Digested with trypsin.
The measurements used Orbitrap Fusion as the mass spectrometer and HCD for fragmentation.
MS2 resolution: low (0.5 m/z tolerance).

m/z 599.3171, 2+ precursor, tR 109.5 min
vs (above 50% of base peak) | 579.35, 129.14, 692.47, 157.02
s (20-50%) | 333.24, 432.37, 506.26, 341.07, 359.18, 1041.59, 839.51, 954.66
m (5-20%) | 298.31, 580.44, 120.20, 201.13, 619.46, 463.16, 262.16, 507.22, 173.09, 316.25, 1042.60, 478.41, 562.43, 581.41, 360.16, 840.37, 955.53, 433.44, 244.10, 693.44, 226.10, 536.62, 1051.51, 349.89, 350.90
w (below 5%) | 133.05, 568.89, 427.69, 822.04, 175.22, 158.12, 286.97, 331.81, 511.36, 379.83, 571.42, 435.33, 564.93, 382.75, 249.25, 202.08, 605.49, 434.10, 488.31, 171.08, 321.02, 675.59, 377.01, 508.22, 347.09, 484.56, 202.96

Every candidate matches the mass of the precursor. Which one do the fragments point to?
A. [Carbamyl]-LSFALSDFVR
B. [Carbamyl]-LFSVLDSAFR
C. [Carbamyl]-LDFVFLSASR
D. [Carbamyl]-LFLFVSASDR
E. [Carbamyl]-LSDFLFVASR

E, i.e. [Carbamyl]-LSDFLFVASR. Series b and y, matched ions: 6 for A, 4 for B, 6 for C, 4 for D and 15 for E.

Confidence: high, 90%
Marked peaks:
y5+	579.35
a1+	129.14
y6+	692.47
b1+	157.02
y3+	333.24
y4+	432.37
b4+	506.26
b3-H2O+	341.07
b3+	359.18
y9+	1041.59
y7+	839.51
y8+	954.66
y5+ 13C	580.44
imm(F)	120.20
b5+	619.46
y2+	262.16
b4+ 13C	507.22
y3-NH3+	316.25
y9+ 13C	1042.60
y5-NH3+	562.43
b3+ 13C	360.16
y7+ 13C	840.37
y8+ 13C	955.53
y4+ 13C	433.44
y6+ 13C	693.44
b2-H2O+	226.10
y1+	175.22
b4-H2O+	488.31